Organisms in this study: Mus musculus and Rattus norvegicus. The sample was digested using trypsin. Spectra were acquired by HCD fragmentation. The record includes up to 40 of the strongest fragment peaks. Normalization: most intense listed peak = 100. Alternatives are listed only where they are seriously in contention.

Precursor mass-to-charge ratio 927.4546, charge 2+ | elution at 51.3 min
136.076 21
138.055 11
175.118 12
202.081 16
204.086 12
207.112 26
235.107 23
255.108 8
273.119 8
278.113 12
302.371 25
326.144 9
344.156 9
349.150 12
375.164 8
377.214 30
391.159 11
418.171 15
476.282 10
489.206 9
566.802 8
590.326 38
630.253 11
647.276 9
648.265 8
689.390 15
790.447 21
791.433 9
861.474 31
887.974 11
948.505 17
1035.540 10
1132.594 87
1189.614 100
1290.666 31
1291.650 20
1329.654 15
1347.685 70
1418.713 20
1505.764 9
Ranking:
- AYNSAGTGPSSATVNVTTR	high
Modifications: none; Calculated monoisotopic mass: 1852.8915 Da; Error: +1.7 ppm; Matched intensity: 86%; Protein match: Contactin-4 (Cntn4, Q69Z26); Position in protein: 879-897; Observed mass: 1852.895 Da
Ions assigned: y12 (1189.614) | y11 (1132.594) | y14 (1347.685) | y5 (590.326) | y8 (861.474) | y13 (1290.666) | y3 (377.214) | a2 (207.112) | b2 (235.107) | y7 (790.447) | imm. Y (136.076) | y15 (1418.713) | y13 iso1 (1291.650) | y9 (948.505) | int. NS (202.081) | y14-H2O (1329.654) | b4-H2O (418.171) | y6 (689.390) | y1 (175.118) | int. YN (278.113) | b3 (349.150) | y10 (1035.540) | y4 (476.282) | b7-H2O (647.276) | y16 (1505.764) | b5-H2O (489.206) | int. NSA-H2O (255.108) | int. NSA (273.119) | b7-NH3 (648.265) | y11 2+ (566.802)